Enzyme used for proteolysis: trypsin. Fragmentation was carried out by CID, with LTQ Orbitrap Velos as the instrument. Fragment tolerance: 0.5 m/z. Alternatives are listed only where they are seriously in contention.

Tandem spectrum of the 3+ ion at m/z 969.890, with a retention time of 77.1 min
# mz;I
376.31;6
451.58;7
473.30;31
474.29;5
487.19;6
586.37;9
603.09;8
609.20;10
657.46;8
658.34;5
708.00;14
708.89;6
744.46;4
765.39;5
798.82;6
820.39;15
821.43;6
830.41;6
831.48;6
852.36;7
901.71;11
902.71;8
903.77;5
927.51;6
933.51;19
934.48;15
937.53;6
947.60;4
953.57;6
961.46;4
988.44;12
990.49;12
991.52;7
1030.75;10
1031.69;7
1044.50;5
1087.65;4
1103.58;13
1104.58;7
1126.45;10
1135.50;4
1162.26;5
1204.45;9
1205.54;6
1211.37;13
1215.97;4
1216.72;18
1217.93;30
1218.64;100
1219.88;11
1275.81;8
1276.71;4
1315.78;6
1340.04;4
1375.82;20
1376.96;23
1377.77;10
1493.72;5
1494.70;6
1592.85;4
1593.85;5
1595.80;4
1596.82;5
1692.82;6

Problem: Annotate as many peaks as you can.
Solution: 376.31 (y1); 473.30 (y2); 901.71 (y4); 1216.72 (y6); 609.20 (y6^2); 1315.78 (y7); 708.00 (y8^2); 765.39 (y9^2); 988.44 (y14^2); 1044.50 (y15^2); 1126.45 (y16^2); 1211.37 (y18^2); 1275.81 (y19^2); 487.19 (b2); 586.37 (b3); 657.46 (b4); 820.39 (b5); 933.51 (b6); 990.49 (b7); 1103.58 (b8); 1493.72 (b12); 1592.85 (b13); 1218.64 (b18^2); 1030.75 (y5 or b17-H2O^2); 474.29 (y2+i); 821.43 (b5+i); 991.52 (b7+i); 1104.58 (b8+i); 1593.85 (b13+i)

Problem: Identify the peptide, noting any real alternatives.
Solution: {"(tmt)-QEVAYIGITSSDVVWEAK(tmt)PK(tmt)": "firm"}

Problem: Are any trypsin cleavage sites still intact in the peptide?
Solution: Missed sites: 0.

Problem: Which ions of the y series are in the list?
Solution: y1, y2, y4, y6, y7, y8, y9, y14, y15, y16, y18 and y19.

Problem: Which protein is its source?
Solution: Intermembrane lipid transfer protein VPS13A (Vps13a, Q5H8C4), residues 2535 to 2554.